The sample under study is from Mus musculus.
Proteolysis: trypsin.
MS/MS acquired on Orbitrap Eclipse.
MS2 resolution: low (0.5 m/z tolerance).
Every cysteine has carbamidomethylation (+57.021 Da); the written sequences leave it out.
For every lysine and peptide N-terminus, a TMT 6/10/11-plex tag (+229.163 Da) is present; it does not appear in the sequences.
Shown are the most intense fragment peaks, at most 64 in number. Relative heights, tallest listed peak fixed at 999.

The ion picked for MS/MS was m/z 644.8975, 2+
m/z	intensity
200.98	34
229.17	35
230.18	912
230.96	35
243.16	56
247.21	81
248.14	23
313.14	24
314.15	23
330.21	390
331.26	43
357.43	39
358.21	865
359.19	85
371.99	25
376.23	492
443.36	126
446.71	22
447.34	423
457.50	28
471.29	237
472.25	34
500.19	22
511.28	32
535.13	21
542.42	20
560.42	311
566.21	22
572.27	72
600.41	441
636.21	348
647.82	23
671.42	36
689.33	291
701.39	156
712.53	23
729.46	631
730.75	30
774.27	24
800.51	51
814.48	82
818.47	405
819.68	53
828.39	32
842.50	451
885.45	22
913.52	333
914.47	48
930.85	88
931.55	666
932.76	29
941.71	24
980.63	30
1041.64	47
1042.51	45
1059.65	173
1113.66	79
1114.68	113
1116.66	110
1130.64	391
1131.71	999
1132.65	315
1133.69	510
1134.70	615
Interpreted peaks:
mz,ion
358.21,b1
931.55,y6
729.46,b4
376.23,y1
842.50,b5
600.41,b3
447.34,y2
818.47,y5
330.21,a1
636.21,precursor-H2O^2
913.52,b6
560.42,y3
689.33,y4
471.29,b2
701.39,a4
443.36,a2
359.19,b1 isotope
814.48,a5
572.27,a3
800.51,y5-H2O
671.42,y4-H2O
472.25,b2 isotope
542.42,y3-H2O
Sequence: QLEELAK (very strong)
Elemental formula: C52[13C]8H103N11[15N]2O17 | Calculated mass: 1287.7804 Da | Error: +0.0 ppm | Matched intensity: 57% | Protein match: Glutathione synthetase (Gss, P51855) | Species: Mus musculus